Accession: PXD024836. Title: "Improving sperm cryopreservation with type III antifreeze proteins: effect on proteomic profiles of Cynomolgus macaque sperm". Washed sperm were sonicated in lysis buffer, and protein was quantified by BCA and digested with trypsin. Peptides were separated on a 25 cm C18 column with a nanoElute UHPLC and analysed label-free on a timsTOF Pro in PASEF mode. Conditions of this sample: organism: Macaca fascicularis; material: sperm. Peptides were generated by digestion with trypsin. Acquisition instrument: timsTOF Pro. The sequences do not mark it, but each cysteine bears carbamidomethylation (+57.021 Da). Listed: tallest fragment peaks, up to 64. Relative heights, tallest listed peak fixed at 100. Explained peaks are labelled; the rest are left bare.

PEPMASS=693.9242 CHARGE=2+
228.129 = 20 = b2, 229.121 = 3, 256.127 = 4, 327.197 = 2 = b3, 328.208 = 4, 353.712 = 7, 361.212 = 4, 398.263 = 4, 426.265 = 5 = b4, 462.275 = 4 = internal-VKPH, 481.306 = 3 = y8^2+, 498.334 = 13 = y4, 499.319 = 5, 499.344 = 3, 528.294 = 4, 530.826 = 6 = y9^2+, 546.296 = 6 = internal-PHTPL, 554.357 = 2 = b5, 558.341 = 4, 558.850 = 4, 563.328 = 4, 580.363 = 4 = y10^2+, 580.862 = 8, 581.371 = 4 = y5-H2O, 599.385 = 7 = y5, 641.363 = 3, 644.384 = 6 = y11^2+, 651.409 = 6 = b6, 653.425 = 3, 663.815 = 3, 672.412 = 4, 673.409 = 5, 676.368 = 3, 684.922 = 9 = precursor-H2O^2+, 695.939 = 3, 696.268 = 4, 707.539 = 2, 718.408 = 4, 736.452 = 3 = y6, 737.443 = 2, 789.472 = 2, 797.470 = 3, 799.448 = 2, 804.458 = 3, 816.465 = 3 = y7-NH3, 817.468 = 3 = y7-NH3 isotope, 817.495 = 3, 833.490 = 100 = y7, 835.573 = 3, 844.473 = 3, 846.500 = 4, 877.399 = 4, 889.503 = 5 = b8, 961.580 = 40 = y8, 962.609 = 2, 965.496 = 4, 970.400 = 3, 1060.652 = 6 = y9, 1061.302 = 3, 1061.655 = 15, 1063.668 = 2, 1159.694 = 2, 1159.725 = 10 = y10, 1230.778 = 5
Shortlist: {"VQVVKPHTPLIR": 0.99}
PTMs: none; Elemental formula: C64H111N19O15; Theoretical neutral mass: 1385.8507 Da; Matched intensity: 63%; Bond coverage: 8 of 11; Neutral mass: 1385.834 Da; Peptide ends: one end was not made by the enzyme